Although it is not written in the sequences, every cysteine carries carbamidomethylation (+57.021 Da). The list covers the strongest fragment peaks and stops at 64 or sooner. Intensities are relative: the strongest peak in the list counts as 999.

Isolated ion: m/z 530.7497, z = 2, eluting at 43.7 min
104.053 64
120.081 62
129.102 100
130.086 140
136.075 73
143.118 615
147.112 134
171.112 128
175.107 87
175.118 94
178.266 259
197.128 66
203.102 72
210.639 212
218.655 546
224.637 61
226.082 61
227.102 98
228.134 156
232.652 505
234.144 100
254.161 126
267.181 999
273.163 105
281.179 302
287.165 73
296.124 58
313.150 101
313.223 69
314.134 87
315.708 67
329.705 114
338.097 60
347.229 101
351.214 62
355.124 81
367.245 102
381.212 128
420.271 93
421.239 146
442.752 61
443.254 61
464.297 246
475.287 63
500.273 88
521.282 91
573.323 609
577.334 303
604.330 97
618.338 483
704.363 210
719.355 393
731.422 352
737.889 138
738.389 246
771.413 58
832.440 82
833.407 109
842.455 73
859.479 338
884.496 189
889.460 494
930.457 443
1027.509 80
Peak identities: 147.112 y1 +K; 234.144 y2 +S; 381.212 y3 +F; 577.334 y5 +PV; 226.082 b2 +[Gln->pyro-Glu]-QN; 355.124 b3 +E; 129.102 y1-H2O; 130.086 y1-NH3; 338.097 b3-NH3; 120.081 imm(F)
Peptide: [Gln->pyro-Glu]-QNEEPVFSK
How sure: 90%
Could also be: -
Mods: cyclisation to pyroglutamate on the N-terminus; Theoretical neutral mass: 1059.4873 Da; Source protein: A-type potassium channel modulatory protein DPP6 (DPP6, A0A2I3MY52); Location: 432-440
Another precursor seems to contribute: LPRPPPPEMPESLK, 3+, precursor 529.96. Ions: 347.229 y3; 367.245 b3; 464.297 b4; 573.323 y5; 704.363 y6; 833.407 y7; 884.496 b8; 930.457 y8; 1027.509 y9

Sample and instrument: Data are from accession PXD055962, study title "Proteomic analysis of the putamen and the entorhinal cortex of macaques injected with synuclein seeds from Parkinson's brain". The protease here was trypsin. The peptide ions were fragmented by HCD; the mass spectrometer was Orbitrap Fusion Lumos.